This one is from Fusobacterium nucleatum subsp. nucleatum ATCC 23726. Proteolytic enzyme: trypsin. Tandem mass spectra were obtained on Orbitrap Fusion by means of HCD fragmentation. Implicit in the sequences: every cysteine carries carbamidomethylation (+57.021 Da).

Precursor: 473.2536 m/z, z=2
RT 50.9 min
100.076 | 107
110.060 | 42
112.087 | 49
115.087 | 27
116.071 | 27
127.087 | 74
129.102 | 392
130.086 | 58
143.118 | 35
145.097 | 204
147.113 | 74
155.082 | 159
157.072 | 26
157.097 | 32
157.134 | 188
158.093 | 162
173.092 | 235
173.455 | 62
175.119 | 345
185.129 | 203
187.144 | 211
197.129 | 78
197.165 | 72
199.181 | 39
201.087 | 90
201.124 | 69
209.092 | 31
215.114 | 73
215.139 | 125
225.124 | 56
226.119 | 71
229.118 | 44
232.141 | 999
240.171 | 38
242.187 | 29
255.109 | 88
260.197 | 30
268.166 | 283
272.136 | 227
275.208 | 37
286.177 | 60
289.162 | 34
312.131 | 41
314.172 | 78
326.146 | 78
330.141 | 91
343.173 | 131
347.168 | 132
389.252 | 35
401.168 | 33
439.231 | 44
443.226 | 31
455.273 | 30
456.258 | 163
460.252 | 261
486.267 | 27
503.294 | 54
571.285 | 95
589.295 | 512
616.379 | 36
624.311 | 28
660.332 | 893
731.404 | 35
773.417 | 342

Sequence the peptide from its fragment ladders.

Precursor m/z = 473.2536, charge = 2+, neutral mass = 944.493 Da.

y ions: C-terminus first, starting mass water plus a proton (19.018):
y1 175.119: +156.101 = R
y2 232.141: +57.022 = G
y3 347.168: +115.027 = D
y4 460.252: +113.084 = L/I
y5 589.295: +129.043 = E
y6 660.332: +71.037 = A
y7 773.417: +113.085 = L/I
What is left from the last y ion to MH+: 172.08 = perhaps A + T (order unknown)

b-ion ladder, read starting at the N-terminus, from a single proton (1.007):
b2 173.092: +172.085 = perhaps A + T (order unknown)
b3 286.177: +113.085 = L/I

Together the steps give [gap 172.085]LAELDGR, with each open stretch written as its mass. Each L may be isoleucine.

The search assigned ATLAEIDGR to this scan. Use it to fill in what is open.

- AT: calculated 172.085, observed 172.085
Calculated mass 944.493 Da; observed 944.493 Da.

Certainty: 0.99
Fragment ions: imm R-NH3 (112.087), a2 (145.097), b2-H2O (155.082), int LA-CO (157.134), y1-NH3 (158.093), b2 (173.092), y1 (175.119), int LA (185.129), int TL-CO (187.144), int TL-H2O (197.129), int AE (201.087), int ID-CO (201.124), y2-NH3 (215.114), int TL (215.139), int ID (229.118), y2 (232.141), b3-H2O (268.166), b3 (286.177), int LAE (314.172), y3-NH3 (330.141), y3 (347.168), y4-NH3 (443.226), y4 (460.252), y5-H2O (571.285), y5 (589.295), y6 (660.332), y7 (773.417)
Likely interfering peptide: KIITDLDLNNKK/3 at m/z 472.28, with y1 (147.113), b2 (242.187), y2 (275.208), y3 (389.252), y4 (503.294), y5 (616.379), y6 (731.404)